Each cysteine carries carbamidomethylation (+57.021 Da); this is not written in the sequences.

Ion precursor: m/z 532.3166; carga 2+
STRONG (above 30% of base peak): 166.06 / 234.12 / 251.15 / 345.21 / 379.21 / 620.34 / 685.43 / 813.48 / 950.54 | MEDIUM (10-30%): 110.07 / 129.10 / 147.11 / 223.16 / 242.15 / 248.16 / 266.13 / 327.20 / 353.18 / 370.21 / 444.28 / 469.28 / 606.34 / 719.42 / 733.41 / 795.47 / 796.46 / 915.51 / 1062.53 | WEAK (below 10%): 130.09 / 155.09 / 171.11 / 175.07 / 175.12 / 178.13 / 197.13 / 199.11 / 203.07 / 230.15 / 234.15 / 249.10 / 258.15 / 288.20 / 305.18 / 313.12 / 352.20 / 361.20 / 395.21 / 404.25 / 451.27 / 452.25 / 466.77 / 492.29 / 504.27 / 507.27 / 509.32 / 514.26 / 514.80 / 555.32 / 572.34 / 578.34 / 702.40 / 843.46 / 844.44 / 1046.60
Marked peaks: 147.11 is y1 +K, 248.16 is y2 +T, 345.21 is y3 +P, 444.28 is y4 +V, 572.34 is y5 +Q, 685.43 is y6 +L, 813.48 is y7 +Q, 950.54 is y8 +H, 251.15 is b2 +LH, 379.21 is b3 +Q, 492.29 is b4 +L, 719.42 is b6 +QV, 129.10 is y1-H2O, 130.09 is y1-NH3, 230.15 is y2-H2O, 327.20 is y3-H2O, 555.32 is y5-NH3, 795.47 is y7-H2O, 796.46 is y7-NH3, 466.77 is y8-H2O²⁺, 361.20 is b3-H2O, 702.40 is b6-NH3, 223.16 is a2, 171.11 is int PT-CO, 197.13 is int VP, 199.11 is int PT, 242.15 is int QL, 266.13 is int HQ, 370.21 is int QLQ, 469.28 is int QLQV, 507.27 is int HQLQ, 110.07 is imm(H)
ID: LHQLQVPTK
Reliability: 99%
Close rivals: none
Chemical formula: C48H82N14O13 | Monoisotopic mass: 1062.6186 Da | Error: +0.1 ppm | Share of listed intensity explained: 70% | Bond coverage: 8 of 8 | Organism: Mus musculus | Neutral mass: 1062.619 Da | Residues the ladder does not order: none

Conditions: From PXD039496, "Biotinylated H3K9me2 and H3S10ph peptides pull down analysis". Species of origin: Mus musculus. The proteins were cleaved with trypsin. These spectra were measured on Orbitrap Fusion Lumos. Fragment m/z values are singly charged equivalents where a charge could be assigned, and as recorded otherwise.